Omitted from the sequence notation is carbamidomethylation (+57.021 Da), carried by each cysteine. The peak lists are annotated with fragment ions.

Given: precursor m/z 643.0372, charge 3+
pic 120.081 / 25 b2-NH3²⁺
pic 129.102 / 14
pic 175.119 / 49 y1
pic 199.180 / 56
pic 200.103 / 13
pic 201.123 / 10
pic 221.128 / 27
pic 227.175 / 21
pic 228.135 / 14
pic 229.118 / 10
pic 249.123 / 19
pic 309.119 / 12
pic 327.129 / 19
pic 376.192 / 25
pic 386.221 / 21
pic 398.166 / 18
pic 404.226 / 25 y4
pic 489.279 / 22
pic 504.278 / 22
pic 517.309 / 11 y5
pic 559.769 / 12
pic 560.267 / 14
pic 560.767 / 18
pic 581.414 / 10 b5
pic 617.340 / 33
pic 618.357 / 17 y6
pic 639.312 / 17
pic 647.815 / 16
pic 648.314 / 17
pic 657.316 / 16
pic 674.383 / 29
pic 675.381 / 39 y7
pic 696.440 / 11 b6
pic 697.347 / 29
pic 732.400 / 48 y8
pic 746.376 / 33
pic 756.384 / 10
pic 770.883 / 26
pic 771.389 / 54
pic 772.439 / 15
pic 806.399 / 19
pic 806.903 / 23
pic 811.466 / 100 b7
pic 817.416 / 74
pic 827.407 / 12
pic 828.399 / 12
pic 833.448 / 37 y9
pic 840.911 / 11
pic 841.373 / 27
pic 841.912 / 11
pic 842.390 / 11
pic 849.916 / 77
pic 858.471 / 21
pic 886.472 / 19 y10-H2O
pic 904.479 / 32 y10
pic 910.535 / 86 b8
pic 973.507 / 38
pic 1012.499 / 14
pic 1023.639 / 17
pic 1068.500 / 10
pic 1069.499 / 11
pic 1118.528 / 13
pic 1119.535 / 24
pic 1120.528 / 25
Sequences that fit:
#1 RVVIIDDVLATGGTIGATR (0.99)
Mods: none | Error: -0.0 ppm | Order taken from the database: R1-I5, G16-T18

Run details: Sample origin: Mycobacterium tuberculosis TBR27. Conditions of this sample: material: inner membrane domain fraction; medium: Middlebrook 7H9 with OADC. The digest was prepared with trypsin. The mass spectrometer used for acquisition was Q Exactive.